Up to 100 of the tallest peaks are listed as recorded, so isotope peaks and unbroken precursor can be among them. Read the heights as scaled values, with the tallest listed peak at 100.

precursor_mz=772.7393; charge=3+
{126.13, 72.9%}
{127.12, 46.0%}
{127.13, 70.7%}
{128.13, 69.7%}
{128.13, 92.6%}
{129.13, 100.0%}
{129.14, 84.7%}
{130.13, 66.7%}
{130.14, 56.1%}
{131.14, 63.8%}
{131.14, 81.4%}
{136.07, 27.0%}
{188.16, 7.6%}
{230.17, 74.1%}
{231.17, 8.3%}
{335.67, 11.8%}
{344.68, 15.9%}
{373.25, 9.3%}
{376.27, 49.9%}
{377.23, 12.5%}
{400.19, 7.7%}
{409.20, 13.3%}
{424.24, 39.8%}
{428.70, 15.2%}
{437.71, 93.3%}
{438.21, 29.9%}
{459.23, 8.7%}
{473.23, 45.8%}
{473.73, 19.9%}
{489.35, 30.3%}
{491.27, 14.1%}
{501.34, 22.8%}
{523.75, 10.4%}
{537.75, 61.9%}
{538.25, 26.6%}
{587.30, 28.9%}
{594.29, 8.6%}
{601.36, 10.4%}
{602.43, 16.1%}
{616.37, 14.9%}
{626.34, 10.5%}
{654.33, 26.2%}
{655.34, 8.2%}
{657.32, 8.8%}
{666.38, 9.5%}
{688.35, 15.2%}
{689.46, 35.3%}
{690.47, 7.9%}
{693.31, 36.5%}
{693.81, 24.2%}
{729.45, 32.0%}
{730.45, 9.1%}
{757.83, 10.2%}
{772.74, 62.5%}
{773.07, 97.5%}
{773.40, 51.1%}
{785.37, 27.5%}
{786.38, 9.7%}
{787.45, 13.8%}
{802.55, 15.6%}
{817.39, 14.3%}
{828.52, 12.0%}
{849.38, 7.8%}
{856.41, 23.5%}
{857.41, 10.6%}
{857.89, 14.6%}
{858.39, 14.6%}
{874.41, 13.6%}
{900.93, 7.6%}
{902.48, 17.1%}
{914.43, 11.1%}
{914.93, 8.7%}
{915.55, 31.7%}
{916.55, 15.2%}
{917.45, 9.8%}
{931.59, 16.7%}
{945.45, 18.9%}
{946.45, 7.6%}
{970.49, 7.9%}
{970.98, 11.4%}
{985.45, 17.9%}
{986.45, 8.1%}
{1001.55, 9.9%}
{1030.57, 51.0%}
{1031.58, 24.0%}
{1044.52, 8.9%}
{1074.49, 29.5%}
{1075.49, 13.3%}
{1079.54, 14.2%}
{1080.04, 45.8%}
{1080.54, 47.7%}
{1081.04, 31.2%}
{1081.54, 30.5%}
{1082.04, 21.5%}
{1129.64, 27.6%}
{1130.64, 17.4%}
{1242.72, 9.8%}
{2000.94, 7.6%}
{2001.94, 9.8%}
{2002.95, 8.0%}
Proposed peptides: {"[TMT6plex]-FNYMAEREDELSLIK[TMT6plex]": "99%"}
Modifications: a TMT 6/10/11-plex tag on the N-terminus and a TMT 6/10/11-plex tag on K15; Calculated mass: 2315.2237 Da; Mass error: -11.9 ppm; Backbone bonds with an ion: 12 of 14; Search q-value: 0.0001; Protein match: SH2/SH3 adapter protein Nck1 (Nck1, Q99M51); Residues: 115-129; Organism: Mus musculus; Residues whose order the peaks leave open: R7-D9
Peak annotations: 129.13 (reporter); 773.07 (precursor+++ isotope); 128.13 (reporter); 129.14 (reporter); 131.14 (reporter); 230.17 (tag ion); 126.13 (reporter); 127.13 (reporter); 128.13 (reporter); 130.13 (reporter); 131.14 (reporter); 772.74 (precursor+++); 130.14 (reporter); 773.40 (precursor+++ 2nd isotope); 376.27 (y1+); 127.12 (reporter); 693.31 (b9++); 689.46 (y4+); 489.35 (y2+); 785.37 (b4+); 136.07 (immonium Y); 654.33 (b3+); 693.81 (b9++ isotope); 856.41 (b5+); 985.45 (b6+); 931.59 (y6+); 602.43 (y3+); 802.55 (y5+); 857.89 (b12++); 858.39 (b12++ isotope); 491.27 (b2+); 377.23 (b1+); 970.98 (y14++ isotope); 914.43 (b13++); 857.41 (b5+ isotope); 626.34 (a3+); 757.83 (b10++); 786.38 (b4+ isotope); 666.38 (y9++); 914.93 (b13++ isotope); 231.17 (tag ion isotope); 655.34 (b3+ isotope); 986.45 (b6+ isotope); 690.47 (y4+ isotope); 970.49 (y14++)

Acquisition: In terms of species, the sample is from Mus musculus. Conditions of this sample: run type: fraction series; material: striatum; mixed conditions: vehicle + L-dopa and sitagliptin + L-dopa; fraction: fraction 01. Enzyme used for proteolysis: trypsin. These are HCD spectra acquired on Orbitrap Exploris 240.